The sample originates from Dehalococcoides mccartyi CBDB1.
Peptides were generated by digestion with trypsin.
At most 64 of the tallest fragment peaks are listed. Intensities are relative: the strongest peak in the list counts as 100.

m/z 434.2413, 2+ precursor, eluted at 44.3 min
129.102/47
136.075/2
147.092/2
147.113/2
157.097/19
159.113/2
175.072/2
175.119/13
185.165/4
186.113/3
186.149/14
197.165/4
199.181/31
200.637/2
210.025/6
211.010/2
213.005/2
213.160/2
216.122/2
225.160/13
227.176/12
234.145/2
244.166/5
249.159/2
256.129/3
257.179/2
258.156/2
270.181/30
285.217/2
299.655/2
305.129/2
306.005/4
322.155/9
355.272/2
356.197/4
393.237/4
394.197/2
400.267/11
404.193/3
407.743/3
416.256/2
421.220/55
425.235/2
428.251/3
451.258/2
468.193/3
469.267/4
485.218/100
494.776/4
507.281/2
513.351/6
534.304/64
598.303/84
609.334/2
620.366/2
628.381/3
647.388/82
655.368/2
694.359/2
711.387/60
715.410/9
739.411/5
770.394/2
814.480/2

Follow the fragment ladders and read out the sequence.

For the precursor at m/z 434.2413 in charge state 2+, the neutral mass is 866.468 Da.

y ladder as read from the C-terminus, with water plus a proton (19.018) as the base:
y1 175.119: +156.101 = R
y2 322.155: +147.036 = M(+15.99)
y3 485.218: +163.063 = Y
y4 598.303: +113.085 = L/I
y5 711.387: +113.084 = L/I
Mass difference, last y ion to MH+: 156.09 = perhaps R, or G + V (order unknown)

b ions in order from the N-terminus, measured from a proton (1.007):
b(n) 157.097: +156.090 = perhaps R, or G + V (order unknown)
b(n) 270.181: +113.084 = L/I

What the steps support is [156.090]LLYM[Oxidation]R; they leave the rest open. Leu and Ile weigh the same, so both are written L.

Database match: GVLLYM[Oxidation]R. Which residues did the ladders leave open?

156.090 = GV (calculated 156.090)
The peptide's calculated mass is 866.468 Da.

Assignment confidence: almost certain
Fragment assignments: 175.119 = y1, 322.155 = y2, 485.218 = y3, 598.303 = y4, 299.655 = y4^2+, 711.387 = y5, 356.197 = y5^2+, 157.097 = b2, 270.181 = b3, 258.156 = y2-64, 305.129 = y2-17, 421.220 = y3-64, 468.193 = y3-17, 534.304 = y4-64, 647.388 = y5-64, 694.359 = y5-17, 129.102 = a2, 425.235 = prec-18^2+, 185.165 = int. VL-28, 199.181 = int. LL-28, 213.160 = int. VL, 227.176 = int. LL, 136.075 = imm Y